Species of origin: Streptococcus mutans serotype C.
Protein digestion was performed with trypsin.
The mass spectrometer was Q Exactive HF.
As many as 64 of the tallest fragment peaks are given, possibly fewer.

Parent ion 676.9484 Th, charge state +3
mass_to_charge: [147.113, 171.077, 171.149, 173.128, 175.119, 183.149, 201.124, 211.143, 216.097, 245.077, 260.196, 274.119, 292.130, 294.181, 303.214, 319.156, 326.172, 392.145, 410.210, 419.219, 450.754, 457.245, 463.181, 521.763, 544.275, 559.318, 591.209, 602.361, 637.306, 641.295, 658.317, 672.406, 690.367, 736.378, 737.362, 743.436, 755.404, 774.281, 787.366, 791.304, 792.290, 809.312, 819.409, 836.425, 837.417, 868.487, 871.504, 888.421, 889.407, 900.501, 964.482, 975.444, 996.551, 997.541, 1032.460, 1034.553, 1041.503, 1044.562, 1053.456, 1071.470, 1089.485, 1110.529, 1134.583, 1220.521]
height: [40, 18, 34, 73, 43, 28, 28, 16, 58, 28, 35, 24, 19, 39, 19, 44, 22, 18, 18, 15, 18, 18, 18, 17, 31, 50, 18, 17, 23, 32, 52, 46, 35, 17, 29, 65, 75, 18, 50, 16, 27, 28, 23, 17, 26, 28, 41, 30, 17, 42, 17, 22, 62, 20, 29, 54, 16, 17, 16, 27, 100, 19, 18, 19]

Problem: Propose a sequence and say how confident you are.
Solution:
  TNMDEFAMGGSTENSYFK - 0.99

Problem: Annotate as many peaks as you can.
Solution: y1 (147.113), y2 (294.181), y3 (457.245), y4 (544.275), y5 (658.317), y6 (787.366), y7 (888.421), y8 (975.444), y9 (1032.460), y10 (1089.485), y11 (1220.521), b2 (216.097), b5 (591.209), b7 (809.312), y5-NH3 (641.295), y10-H2O (1071.470), b7-H2O (791.304), b7-NH3 (792.290), int DEF (392.145), int DEFA (463.181)